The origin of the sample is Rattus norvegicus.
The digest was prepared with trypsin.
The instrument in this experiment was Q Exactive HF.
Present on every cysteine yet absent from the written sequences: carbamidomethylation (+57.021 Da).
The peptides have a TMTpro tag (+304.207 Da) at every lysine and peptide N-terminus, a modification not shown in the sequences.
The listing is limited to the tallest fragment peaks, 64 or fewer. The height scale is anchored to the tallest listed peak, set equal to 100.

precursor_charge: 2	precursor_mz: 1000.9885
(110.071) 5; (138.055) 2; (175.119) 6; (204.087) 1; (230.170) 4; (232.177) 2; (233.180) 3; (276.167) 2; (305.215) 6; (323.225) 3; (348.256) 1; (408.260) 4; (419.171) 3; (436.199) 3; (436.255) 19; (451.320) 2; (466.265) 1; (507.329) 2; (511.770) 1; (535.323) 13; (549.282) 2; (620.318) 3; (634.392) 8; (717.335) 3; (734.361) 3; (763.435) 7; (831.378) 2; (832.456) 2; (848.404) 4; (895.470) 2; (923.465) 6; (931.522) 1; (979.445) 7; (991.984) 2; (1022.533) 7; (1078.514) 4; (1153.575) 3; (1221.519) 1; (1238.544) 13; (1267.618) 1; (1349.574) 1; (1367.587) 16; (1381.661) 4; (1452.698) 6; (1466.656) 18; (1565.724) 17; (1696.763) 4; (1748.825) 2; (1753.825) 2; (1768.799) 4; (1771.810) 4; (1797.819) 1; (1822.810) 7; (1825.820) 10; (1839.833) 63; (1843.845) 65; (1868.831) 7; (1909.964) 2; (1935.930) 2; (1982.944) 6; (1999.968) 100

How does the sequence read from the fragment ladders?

The precursor ion at m/z 1000.9885 carries charge 2+, so its neutral mass is 1999.962 Da.

With water plus a proton (19.018) as the starting point, the y ladder from the C-terminus reads:
y1 175.119: +156.101 = R
y2 276.167: +101.048 = T
y3 436.199: +160.032 = C(+57.02)
y4 549.282: +113.083 = L/I
y5 620.318: +71.036 = A
y6 734.361: +114.043 = N
y7 848.404: +114.043 = N
y8 979.445: +131.041 = M
y9 1078.514: +99.069 = V
y10 1238.544: +160.030 = C(+57.02)
y11 1367.587: +129.043 = E
y12 1466.656: +99.069 = V
y13 1565.724: +99.068 = V
The last y ion falls 435.25 short of MH+, which corresponds to M with the terminal +304.21

In the b series, reading runs from the N-terminus and begins at a proton (1.007):
b1 436.255: +435.248 = M with the terminal +304.21
b2 535.323: +99.068 = V
b3 634.392: +99.069 = V
b4 763.435: +129.043 = E
b5 923.465: +160.030 = C(+57.02)
b6 1022.533: +99.068 = V
b7 1153.575: +131.042 = M
b8 1267.618: +114.043 = N
b9 1381.661: +114.043 = N
b10 1452.698: +71.037 = A

The matching peptide is MVVECVMNNAICTR; 1999.964 Da is its calculated mass. The ladders do not distinguish L from I.

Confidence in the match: high, 99%
Fragment annotation: [(175.119, "y1"), (276.167, "y2"), (305.215, "whole tag"), (408.260, "a1"), (419.171, "y3-17"), (436.199, "y3"), (436.255, "b1"), (507.329, "a2"), (535.323, "b2"), (549.282, "y4"), (620.318, "y5"), (634.392, "b3"), (717.335, "y6-17"), (734.361, "y6"), (763.435, "b4"), (831.378, "y7-17"), (848.404, "y7"), (895.470, "a5"), (923.465, "b5"), (979.445, "y8"), (991.984, "prec-18^2"), (1022.533, "b6"), (1078.514, "y9"), (1153.575, "b7"), (1221.519, "y10-17"), (1238.544, "y10"), (1267.618, "b8"), (1349.574, "y11-18"), (1367.587, "y11"), (1381.661, "b9"), (1452.698, "b10"), (1466.656, "y12"), (1565.724, "y13")]